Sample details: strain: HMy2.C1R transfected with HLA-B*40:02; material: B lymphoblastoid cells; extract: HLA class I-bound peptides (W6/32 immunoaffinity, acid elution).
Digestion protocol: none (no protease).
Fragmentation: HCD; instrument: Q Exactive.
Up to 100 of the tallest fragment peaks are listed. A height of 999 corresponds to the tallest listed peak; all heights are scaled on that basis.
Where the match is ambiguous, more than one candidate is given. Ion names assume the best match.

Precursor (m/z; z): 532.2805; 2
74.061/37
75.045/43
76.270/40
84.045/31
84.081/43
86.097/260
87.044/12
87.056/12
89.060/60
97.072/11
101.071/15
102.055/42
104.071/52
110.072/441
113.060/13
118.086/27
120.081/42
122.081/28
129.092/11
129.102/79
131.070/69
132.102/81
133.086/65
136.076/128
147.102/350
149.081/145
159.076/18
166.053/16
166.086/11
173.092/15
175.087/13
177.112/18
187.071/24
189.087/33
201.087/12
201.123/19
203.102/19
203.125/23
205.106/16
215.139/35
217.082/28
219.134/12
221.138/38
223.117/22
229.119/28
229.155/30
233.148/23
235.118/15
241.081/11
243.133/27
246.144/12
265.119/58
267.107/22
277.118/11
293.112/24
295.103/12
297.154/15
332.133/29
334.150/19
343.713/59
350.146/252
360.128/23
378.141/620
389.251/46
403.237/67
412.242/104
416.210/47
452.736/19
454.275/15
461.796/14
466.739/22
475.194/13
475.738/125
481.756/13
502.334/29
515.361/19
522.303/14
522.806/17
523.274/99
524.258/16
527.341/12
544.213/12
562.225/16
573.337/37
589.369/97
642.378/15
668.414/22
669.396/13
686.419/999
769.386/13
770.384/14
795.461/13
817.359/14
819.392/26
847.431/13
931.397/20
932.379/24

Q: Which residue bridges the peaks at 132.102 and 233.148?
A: The separation is 101.046, consistent with threonine (T) at residue mass 101.048.

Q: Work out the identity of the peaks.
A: y1 132.102 | y2 233.148 | y3 389.251 | y4 502.334 | y5 589.369 | y6 686.419 | y6²⁺ 343.713 | y7²⁺ 412.242 | b2 241.081 | b3 378.141 | b4 475.194 | b5 562.225 | b7²⁺ 416.210 | y2-H2O 215.139 | y6-H2O 668.414 | y6-NH3 669.396 | y7-H2O²⁺ 403.237 | b3-H2O 360.128 | b5-H2O 544.213 | a1 84.045 | a3 350.146 | prec-H2O²⁺ 523.274 | internal SI 201.123 | internal HP 235.118 | internal EH 267.107 | internal PSIR 454.275 | imm(T) 74.061 | imm(L/I) 86.097 | imm(Q) 101.071 | imm(E) 102.055 | imm(H) 110.072

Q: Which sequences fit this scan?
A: [Gln->pyro-Glu]-QEHPSIRTL (0.99)

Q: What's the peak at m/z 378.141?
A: For m/z 378.141, the assignment is b3: the first 3 residues (QEH), charge 1+.